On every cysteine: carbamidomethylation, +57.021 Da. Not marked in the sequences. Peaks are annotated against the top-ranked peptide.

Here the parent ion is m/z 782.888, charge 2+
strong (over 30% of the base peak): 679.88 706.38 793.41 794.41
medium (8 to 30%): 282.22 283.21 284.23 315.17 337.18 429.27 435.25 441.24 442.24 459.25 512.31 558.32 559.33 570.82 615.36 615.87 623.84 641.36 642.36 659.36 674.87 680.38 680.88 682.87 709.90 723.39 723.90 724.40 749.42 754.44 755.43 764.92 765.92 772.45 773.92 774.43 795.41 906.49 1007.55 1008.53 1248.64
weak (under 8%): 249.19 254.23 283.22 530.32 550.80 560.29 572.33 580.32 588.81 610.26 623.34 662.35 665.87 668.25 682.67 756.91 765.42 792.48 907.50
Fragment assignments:
435.25 → y4
706.38 → y6 +DR
793.41 → y7 +S
906.49 → y8 +L
1007.55 → y9 +T
682.87 → y12^2+ +VEE
429.27 → b4
558.32 → b5 +E
659.36 → b6 +T
772.45 → b7 +L
615.36 → b11^2+
679.88 → b12^2+ +E
723.39 → b13^2+ +S
1248.64 → y11-NH3
282.22 → b3-H2O
641.36 → b6-H2O
754.44 → b7-H2O
530.32 → a5
773.92 → parent-H2O^2+
559.33 → b5 isotope
642.36 → b6-H2O isotope
794.41 → y7 isotope
907.50 → y8 isotope
1008.53 → y9 isotope
Plausible peptides:
#1 VTVEETLSDRVEST, secure
PTMs: none | Formula: C64H109N17O28 | Calculated mass: 1563.7628 Da | Intensity explained: 56% | Bond coverage: 10 of 13 | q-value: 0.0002 | Protein match: Tricalbin-3 (TCB3, Q03640) | Location: 263-276 | Precursor neutral mass: 1563.761 Da

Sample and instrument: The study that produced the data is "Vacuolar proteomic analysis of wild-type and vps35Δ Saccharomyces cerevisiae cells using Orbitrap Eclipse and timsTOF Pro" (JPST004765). The biological material was derived from Saccharomyces cerevisiae. Recorded for this sample: strain: BY4741; material: isolated vacuoles; genotype: wild type; time: stationary phase. The enzyme used for digestion was trypsin. Fragment masses are of low resolution, good to about 0.5 m/z.